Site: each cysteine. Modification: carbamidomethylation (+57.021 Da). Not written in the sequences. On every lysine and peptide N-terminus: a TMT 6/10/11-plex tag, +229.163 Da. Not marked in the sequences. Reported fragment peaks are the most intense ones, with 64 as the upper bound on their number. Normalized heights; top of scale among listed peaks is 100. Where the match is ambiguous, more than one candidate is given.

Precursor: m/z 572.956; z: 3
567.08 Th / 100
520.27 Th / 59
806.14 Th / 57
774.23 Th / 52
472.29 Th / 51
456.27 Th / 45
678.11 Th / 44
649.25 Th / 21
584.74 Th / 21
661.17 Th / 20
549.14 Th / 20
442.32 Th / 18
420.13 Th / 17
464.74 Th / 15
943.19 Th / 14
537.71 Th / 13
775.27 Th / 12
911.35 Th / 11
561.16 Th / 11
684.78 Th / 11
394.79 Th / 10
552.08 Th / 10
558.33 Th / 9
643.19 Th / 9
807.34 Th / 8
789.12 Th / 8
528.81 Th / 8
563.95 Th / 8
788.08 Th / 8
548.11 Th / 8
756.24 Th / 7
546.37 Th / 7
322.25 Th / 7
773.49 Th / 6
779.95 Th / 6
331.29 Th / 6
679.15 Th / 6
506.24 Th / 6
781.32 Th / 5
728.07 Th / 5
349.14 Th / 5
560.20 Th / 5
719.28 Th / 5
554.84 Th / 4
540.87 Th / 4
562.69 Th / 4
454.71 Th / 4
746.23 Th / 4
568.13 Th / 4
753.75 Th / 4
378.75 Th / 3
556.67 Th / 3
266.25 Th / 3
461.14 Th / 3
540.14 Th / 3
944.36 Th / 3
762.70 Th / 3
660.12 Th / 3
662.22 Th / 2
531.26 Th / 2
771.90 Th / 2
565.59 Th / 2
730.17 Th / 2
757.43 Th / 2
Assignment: ACVTLHQEEASSR 99%
Backbone bonds with an ion: 10 of 12
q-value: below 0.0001
Species: Mus musculus
Neutral mass: 1715.846 Da
Annotation:
ion	m/z
y3	349.14
y4	420.13
b6(2+)	456.27
b2	461.14
y8(2+)	472.29
b7(2+)	520.27
y5	549.14
b3	560.20
precursor-H2O(3+)	567.08
b8(2+)	584.74
b4-H2O	643.19
b9(2+)	649.25
y6-H2O	660.12
b4	661.17
b4+i	662.22
y6	678.11
y6+i	679.15
b10(2+)	684.78
b5-H2O	756.24
b5-H2O+i	757.43
b12(2+)	771.90
b5	774.23
b5+i	775.27
y7-NH3	789.12
y7	806.14
y7+i	807.34
b6	911.35
y8	943.19
y8+i	944.36

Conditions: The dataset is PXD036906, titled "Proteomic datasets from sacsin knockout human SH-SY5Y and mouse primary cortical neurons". In terms of species, the sample is from Mus musculus. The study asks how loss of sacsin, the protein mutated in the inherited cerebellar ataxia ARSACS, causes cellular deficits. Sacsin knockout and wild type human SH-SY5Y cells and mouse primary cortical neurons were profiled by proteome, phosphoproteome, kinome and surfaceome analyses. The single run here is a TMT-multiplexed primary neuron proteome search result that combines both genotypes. Proteolysis was carried out with trypsin. Which fragmentation method? CID. Fragment tolerance: 0.5 m/z.